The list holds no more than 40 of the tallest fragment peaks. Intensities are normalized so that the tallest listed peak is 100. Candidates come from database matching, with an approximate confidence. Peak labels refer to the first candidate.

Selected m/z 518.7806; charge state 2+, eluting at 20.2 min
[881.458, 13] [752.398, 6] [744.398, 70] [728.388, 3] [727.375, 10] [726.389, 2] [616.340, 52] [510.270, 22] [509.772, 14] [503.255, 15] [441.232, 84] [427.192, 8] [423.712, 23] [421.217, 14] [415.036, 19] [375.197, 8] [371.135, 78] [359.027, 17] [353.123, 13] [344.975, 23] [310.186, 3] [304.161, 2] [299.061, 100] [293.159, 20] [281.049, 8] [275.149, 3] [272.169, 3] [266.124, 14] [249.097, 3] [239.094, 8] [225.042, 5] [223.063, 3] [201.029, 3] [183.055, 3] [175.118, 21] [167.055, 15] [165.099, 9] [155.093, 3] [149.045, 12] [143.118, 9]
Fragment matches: 175.118: y1 | 304.161: y2 | 375.197: y3 | 503.255: y4 | 616.340: y5 | 744.398: y6 | 881.458: y7 | 441.232: y7^2 | 293.159: b2 | 421.217: b3 | 726.389: y6-18 | 727.375: y6-17 | 275.149: b2-18 | 509.772: prec-18^2 | 510.270: prec-17^2 | 266.124: internal HQ
Putative IDs:
  (+42.01)-IHQLQAER: very strong, 99%
Molecular formula: C44H73N15O14 | Calculated monoisotopic mass: 1035.5461 Da | Share of listed intensity explained: 49% | Measured neutral mass: 1035.547 Da

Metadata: Derived from Homo sapiens. Experimental condition: run type: fraction series; strain: Jurkat; material: cell lysate; extract: ubiquitinated peptides (COFRADIC enrichment); method: Q Exactive. Digestion enzyme: trypsin. Fragmentation = HCD.